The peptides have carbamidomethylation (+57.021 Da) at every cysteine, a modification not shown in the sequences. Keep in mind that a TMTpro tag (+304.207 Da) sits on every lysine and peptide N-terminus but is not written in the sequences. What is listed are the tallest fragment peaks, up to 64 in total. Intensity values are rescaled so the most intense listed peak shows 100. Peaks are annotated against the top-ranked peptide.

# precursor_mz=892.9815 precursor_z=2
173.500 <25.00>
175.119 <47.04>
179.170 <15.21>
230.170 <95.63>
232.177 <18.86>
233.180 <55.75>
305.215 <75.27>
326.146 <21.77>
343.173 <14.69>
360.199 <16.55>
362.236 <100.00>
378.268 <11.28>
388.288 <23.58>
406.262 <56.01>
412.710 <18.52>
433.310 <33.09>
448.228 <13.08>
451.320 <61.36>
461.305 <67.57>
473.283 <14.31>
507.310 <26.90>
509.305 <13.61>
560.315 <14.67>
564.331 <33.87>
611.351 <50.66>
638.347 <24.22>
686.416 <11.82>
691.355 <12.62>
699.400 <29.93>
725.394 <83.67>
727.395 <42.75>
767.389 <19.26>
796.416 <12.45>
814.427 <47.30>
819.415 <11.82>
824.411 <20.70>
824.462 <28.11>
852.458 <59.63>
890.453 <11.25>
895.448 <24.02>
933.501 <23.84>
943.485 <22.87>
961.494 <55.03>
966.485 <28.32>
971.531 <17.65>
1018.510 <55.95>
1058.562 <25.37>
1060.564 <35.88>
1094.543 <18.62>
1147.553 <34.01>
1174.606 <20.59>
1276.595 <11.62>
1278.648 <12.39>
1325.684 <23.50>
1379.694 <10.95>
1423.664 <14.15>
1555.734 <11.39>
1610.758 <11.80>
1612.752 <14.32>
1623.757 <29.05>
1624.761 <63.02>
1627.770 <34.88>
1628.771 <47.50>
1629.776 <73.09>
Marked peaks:
305.215: whole tag
378.268: a1
406.262: b1
433.310: y1-H2O
451.320: y1
507.310: b2
564.331: b3
611.351: y2
699.400: a4
725.394: y3
727.395: b4
796.416: b5-H2O
814.427: b5
824.462: y4
933.501: a6
943.485: b6-H2O
961.494: b6
971.531: y5
1058.562: y6
1060.564: b7
1174.606: b8
1278.648: y8
1379.694: y9
Best match: TTGYSFVNCK [99%]
Modifications: only the fixed ones
Theoretical neutral mass: 1783.9424 Da
Error: +3.4 ppm
Cleavages seen: 9 of 9
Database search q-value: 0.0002
Protein: Elongation factor Ts, mitochondrial (Tsfm, Q9QYU2)
Location: 55-64
Further peaks fit a co-eluting peptide: GFEEGAAQMSLGQR, charge 2, m/z 892.95; its peaks: y1 175.119, y3 360.199, y4 473.283, b2 509.305, y5 560.315, b3 638.347, y6 691.355, b4 767.389, y7 819.415, b5 824.411, y8 890.453, b6 895.448, b7 966.485, y10 1018.510, b8 1094.543, y11 1147.553, y12 1276.595, y13 1423.664

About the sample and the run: The sample was taken from Rattus norvegicus. The sample: material: whole brain. The protein sample was treated with trypsin for digestion. These are HCD spectra acquired on Orbitrap Fusion.